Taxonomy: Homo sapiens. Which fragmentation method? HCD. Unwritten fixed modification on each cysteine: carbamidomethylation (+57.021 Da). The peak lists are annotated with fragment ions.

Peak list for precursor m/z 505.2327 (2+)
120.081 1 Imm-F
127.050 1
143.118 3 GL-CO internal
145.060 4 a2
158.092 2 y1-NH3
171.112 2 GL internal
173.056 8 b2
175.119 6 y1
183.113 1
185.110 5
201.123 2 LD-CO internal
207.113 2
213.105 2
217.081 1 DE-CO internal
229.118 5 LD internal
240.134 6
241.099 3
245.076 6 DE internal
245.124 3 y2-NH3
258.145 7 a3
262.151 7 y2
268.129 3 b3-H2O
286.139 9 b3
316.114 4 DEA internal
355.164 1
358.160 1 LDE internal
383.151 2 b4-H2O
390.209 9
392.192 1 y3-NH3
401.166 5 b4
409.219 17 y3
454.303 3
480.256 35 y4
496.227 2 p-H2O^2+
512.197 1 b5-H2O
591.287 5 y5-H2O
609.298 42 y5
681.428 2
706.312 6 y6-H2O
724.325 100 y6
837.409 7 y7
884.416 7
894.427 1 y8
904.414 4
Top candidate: DGLDEAFSR 0.99
Modified residues: none | Elemental formula: C42H64N12O17 | Precursor error: -0.4 ppm | Explained intensity: 87% | Bonds covered: 8 of 8 | Protein match: Low density lipoprotein receptor adapter protein 1 (LDLRAP1, Q5SW96) | Residues: 253-261 | Protein's organism: Homo sapiens